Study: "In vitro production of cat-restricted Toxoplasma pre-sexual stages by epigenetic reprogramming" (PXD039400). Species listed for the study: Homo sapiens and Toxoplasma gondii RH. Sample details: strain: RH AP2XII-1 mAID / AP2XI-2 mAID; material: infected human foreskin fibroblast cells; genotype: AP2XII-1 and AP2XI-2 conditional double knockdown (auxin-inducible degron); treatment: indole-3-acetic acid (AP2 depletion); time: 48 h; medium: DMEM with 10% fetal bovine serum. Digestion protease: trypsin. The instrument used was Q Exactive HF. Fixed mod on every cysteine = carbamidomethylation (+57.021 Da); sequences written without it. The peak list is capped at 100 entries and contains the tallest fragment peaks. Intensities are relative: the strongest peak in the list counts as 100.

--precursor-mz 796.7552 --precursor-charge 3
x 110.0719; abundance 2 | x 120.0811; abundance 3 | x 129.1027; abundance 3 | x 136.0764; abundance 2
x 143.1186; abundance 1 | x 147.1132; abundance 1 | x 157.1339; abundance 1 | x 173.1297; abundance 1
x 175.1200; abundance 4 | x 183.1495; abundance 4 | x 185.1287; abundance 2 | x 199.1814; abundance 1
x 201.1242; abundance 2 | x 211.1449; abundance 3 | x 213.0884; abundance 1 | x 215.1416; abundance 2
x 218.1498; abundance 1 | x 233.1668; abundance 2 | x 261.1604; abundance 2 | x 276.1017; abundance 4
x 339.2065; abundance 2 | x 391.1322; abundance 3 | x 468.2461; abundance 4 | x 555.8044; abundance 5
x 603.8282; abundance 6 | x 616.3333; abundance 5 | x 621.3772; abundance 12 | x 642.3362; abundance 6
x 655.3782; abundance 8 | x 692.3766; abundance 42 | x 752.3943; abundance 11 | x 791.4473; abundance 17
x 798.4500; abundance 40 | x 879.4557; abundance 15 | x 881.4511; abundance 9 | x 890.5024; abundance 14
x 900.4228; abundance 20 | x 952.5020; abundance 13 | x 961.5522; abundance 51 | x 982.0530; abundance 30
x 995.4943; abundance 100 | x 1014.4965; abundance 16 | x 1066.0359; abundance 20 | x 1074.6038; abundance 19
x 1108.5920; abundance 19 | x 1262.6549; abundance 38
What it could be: {"EEIGKVDEILGPINEMLFSVR": "90%"}
Modified residues: none | Elemental formula: C106H174N26O34S | Precursor mass error: +1.3 ppm | Species: Toxoplasma gondii | Residues the ladder does not order: E1-E8, G11-P12, E15-M16, L17-V20
Identified fragments: y1 (175.1200), y5 (621.3772), y7 (881.4511), y8 (995.4943), y9 (1108.5920), y11 (1262.6549), b8 (900.4228), imm F (120.0811)